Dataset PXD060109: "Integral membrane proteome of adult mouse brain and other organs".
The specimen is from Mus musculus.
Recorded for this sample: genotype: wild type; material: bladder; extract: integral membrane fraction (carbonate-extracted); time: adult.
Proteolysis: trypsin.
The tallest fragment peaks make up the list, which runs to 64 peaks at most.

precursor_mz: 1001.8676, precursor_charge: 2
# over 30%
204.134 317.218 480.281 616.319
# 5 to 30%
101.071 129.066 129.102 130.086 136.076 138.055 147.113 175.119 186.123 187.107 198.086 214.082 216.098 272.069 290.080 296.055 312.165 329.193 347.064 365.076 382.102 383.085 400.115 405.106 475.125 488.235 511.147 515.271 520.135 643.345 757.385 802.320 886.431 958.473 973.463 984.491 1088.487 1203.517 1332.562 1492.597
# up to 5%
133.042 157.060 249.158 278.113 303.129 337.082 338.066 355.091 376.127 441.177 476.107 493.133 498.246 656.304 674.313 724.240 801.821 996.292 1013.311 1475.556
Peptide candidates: {"GC(triox)SSQC(cam)EDDSENYYLGK": 0.85}
Theoretical neutral mass: 2001.7204 Da | Precursor mass error: +0.1 ppm | Protein match: Prostate stem cell antigen (Psca, P57096) | Residues: 65-81 | Species: Mus musculus | Measured neutral mass: 2001.721 Da | Residues whose order the peaks leave open: G1-S3
Fragment matches: 147.113 y1, 204.134 y2, 317.218 y3, 480.281 y4, 643.345 y5, 757.385 y6, 886.431 y7, 973.463 y8, 1088.487 y9, 1203.517 y10, 1332.562 y11, 1492.597 y12, 296.055 b3, 383.085 b4, 511.147 b5, 129.102 y1-H2O, 130.086 y1-NH3, 186.123 y2-H2O, 187.107 y2-NH3, 1475.556 y12-NH3, 801.821 y13-H2O²⁺, 802.320 y13-NH3²⁺, 365.076 b4-H2O, 493.133 b5-H2O, 355.091 a4, 198.086 int. SQ-H2O, 216.098 int. SQ, 272.069 int. C(cam)E-H2O, 278.113 int. NY, 290.080 int. C(cam)E, 303.129 int. SSQ, 376.127 int. SQC(cam), 405.106 int. C(cam)ED, 441.177 int. NYY, 520.135 int. C(cam)EDD, 101.071 immonium Q, 133.042 immonium C(cam), 136.076 immonium Y